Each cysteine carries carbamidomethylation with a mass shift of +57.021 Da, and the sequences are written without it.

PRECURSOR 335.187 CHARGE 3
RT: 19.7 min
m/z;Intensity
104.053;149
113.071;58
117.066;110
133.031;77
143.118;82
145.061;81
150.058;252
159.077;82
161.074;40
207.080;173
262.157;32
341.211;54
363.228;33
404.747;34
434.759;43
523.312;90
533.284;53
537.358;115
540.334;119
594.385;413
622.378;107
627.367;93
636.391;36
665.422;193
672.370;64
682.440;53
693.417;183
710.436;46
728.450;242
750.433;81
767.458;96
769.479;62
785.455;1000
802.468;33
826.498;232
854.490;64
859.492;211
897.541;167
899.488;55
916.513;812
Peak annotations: 150.058 [y1 +M], 207.080 [y2 +G], 533.284 [y5 +RVA], 802.468 [y7 +IR], 859.492 [y8 +G], 916.513 [y9 +G], 145.061 [b2 +SG], 627.367 [b6], 854.490 [b9 +VAG], 899.488 [y9-17], 117.066 [a2], 826.498 [a9], 104.053 [M immonium]
Suggested sequence: SGGIRRVAGM (prob. 0.99)
Modified residues: none
Molecular formula: C40H74N16O12S
Monoisotopic mass: 1002.5393 Da
Intensity explained: 39%
Protein match: Putative 2C-like protein phosphatase (PA4673.14, C6JW52)
Protein positions: 24-33
Peptide ends: one end was not made by the enzyme

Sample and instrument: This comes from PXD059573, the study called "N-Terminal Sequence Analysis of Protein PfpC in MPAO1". Sample from Pseudomonas aeruginosa PAO1. A Coomassie-stained gel band of the protein PfpC from Pseudomonas aeruginosa MPAO1 was digested in-gel and analysed by LC-MS/MS. The aim was to map its N-terminal sequence and detect its degradation. Digestion protease: chymotrypsin. Source instrument: Q Exactive HF.